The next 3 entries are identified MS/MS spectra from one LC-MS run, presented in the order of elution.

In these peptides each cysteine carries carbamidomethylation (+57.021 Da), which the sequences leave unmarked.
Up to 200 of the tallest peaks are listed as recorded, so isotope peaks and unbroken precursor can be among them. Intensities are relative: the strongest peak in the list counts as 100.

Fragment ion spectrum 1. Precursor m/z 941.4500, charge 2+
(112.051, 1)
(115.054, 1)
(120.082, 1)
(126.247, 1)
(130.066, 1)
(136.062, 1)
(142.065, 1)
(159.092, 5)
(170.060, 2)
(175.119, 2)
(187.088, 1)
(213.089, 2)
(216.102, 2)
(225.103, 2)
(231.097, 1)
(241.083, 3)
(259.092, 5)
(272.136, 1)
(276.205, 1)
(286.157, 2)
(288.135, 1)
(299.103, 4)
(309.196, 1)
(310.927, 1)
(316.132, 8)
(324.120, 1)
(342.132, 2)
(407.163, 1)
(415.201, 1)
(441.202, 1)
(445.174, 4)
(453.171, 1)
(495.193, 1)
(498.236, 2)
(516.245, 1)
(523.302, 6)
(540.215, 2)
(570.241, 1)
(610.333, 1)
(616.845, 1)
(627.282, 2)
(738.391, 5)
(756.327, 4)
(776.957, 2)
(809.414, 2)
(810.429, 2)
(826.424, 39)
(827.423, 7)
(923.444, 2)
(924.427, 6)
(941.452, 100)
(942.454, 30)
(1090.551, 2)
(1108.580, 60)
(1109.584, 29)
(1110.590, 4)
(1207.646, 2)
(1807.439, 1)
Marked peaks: 941.452 is prec++ | 1108.580 is y12 | 1109.584 is y12 isotope | 316.132 is b2 | 523.302 is y5 | 159.092 is immonium W | 259.092 is int. EE | 738.391 is y8 | 445.174 is b3 | 756.327 is b6-H2O | 1110.590 is y12 2nd isotope | 241.083 is int. EE-H2O | 175.119 is y1 | 1207.646 is y13 | 213.089 is int. ET-H2O | 610.333 is y6 | 288.135 is a2 | 231.097 is int. ET
Top candidate: WEEETVPTTAGASPGPPR
Match confidence: strong
Source protein: WD repeat-containing protein 46 (WDR46, O15213)
Position in protein: 29-46
Species: Homo sapiens
Measured neutral mass: 1880.885 Da

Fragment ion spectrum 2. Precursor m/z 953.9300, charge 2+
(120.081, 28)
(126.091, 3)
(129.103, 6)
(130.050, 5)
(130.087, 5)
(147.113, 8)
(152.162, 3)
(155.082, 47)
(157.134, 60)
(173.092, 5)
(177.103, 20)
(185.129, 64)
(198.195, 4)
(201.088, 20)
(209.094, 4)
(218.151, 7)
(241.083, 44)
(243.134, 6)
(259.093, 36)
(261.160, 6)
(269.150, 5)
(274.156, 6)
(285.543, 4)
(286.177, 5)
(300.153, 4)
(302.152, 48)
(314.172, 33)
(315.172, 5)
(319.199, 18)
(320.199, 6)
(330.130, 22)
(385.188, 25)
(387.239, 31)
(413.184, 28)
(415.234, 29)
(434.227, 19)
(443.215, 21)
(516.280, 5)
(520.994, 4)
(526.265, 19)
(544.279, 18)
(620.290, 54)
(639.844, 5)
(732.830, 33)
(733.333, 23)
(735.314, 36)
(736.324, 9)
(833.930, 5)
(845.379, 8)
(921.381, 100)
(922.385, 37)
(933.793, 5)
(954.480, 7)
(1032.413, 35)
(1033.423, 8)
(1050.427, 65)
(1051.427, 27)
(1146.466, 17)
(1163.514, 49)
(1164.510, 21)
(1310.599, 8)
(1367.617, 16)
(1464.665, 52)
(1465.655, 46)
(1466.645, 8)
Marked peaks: 921.381 is y9 | 1050.427 is y10 | 185.129 is b2 | 157.134 is a2 | 620.290 is y6 | 1464.665 is y14 | 1163.514 is y11 | 302.152 is int. PGF | 155.082 is int. PG | 241.083 is int. EE-H2O | 922.385 is y9 isotope | 259.093 is int. EE | 735.314 is y7 | 1032.413 is y10-H2O | 314.172 is b3 | 732.830 is y14++ | 415.234 is int. PGFL | 120.081 is immonium F | 1051.427 is y10 isotope | 733.333 is y14++ isotope | 330.130 is int. AEE | 1164.510 is y11 isotope | 443.215 is b4 | 201.088 is int. AE | 434.227 is y4 | 544.279 is int. PGFLE | 319.199 is y3 | 1367.617 is y13 | 736.324 is y7 isotope | 147.113 is y1 | 1033.423 is y10-H2O isotope | 218.151 is y2 | 243.134 is int. LE | 261.160 is int. FL | 129.103 is y1-H2O | 320.199 is y3 isotope | 173.092 is int. TA | 286.177 is a3 | 130.087 is y1-NH3
Top candidate: LAEEPGFLEGEDGEDTAK
Match confidence: very strong
Source protein: WD repeat-containing protein 46 (WDR46, O15213)
Position in protein: 153-170
Species: Homo sapiens
Measured neutral mass: 1905.845 Da

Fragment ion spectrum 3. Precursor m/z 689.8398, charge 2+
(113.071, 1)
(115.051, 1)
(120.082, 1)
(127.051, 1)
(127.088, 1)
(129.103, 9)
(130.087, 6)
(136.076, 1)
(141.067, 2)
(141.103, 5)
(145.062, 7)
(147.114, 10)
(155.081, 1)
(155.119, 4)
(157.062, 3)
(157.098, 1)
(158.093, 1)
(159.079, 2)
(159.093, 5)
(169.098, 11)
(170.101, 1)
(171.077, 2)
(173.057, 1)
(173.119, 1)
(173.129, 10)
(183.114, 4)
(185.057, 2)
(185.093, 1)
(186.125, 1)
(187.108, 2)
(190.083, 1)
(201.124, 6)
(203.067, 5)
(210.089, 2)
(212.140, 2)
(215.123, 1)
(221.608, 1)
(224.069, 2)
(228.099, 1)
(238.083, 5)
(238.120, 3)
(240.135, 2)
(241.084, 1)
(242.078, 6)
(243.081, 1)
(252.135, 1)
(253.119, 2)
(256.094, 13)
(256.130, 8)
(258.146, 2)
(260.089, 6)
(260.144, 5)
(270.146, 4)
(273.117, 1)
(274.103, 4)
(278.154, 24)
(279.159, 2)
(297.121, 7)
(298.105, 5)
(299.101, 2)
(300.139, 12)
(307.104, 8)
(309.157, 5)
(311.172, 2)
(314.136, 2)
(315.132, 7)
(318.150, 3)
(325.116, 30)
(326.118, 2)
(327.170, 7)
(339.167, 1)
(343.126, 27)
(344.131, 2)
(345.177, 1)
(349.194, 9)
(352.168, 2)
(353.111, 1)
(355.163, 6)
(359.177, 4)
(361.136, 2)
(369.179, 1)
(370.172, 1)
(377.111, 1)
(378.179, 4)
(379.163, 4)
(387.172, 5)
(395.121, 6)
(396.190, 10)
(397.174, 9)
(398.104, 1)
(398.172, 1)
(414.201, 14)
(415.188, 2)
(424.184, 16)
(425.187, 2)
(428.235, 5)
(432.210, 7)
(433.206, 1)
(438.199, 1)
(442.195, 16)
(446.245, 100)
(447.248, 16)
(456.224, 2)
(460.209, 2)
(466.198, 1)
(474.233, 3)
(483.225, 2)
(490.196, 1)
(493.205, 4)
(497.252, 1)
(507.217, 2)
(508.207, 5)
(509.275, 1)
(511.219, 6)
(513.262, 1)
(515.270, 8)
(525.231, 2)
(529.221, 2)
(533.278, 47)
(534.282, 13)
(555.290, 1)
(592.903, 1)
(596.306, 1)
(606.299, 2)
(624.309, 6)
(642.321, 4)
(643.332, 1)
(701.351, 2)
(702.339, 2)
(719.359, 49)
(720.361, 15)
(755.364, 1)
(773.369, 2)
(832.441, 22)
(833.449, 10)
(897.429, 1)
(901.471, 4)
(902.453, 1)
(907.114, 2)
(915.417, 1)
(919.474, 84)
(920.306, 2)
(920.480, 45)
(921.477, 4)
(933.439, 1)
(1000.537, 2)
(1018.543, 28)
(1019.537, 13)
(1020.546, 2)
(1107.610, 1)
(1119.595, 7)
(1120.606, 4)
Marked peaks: 446.245 is y4 | 919.474 is y8 | 719.359 is y6 | 533.278 is y5 | 920.480 is y8 isotope | 1018.543 is y9 | 343.126 is b4-H2O | 278.154 is y2 | 832.441 is y7 | 447.248 is y4 isotope | 442.195 is b5-H2O | 720.361 is y6 isotope | 1019.537 is y9 isotope | 534.282 is y5 isotope | 256.094 is int. N[Deamidated]GT-H2O | 300.139 is int. PAM | 169.098 is int. PA | 173.129 is int. TV-CO | 833.449 is y7 isotope | 147.114 is y1 | 129.103 is y1-H2O | 349.194 is y3 | 256.130 is int. SPA | 515.270 is y5-H2O | 145.062 is int. N[Deamidated]G-CO | 432.210 is a5 | 1119.595 is y10 | 260.089 is b3 | 201.124 is int. TV | 130.087 is y1-NH3 | 242.078 is b3-H2O | 428.235 is y4-H2O | 260.144 is y2-H2O | 159.093 is immonium W | 141.103 is int. PA-CO | 203.067 is b2 | 387.172 is int. SPAM | 921.477 is y8 2nd isotope | 1120.606 is y10 isotope | 901.471 is y8-H2O | 183.114 is int. TV-H2O | 274.103 is int. N[Deamidated]GT | 238.120 is int. SPA-H2O | 361.136 is b4 | 187.108 is int. VS | 701.351 is y6-H2O | 185.057 is b2-H2O | 141.067 is int. GT-H2O | 460.209 is b5 | 1020.546 is y9 2nd isotope | 1000.537 is y9-H2O | 159.079 is int. GT | 279.159 is y2 isotope | 258.146 is int. GTV | 240.135 is int. GTV-H2O | 344.131 is b4-H2O isotope | 902.453 is y8-NH3 | 345.177 is int. GTVS | 933.439 is b9 | 915.417 is b9-H2O | 157.098 is int. SP-CO | 243.081 is b3-H2O isotope | 185.093 is int. SP | 170.101 is int. PA isotope | 173.057 is int. N[Deamidated]G
Top candidate: SN[Deamidated]GTVSLWSPAMK
Match confidence: very strong
Source protein: WD repeat-containing protein 46 (WDR46, O15213)
Position in protein: 337-349
Species: Homo sapiens
Measured neutral mass: 1377.665 Da

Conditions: The sample was obtained from Homo sapiens. Peptides were fragmented with HCD.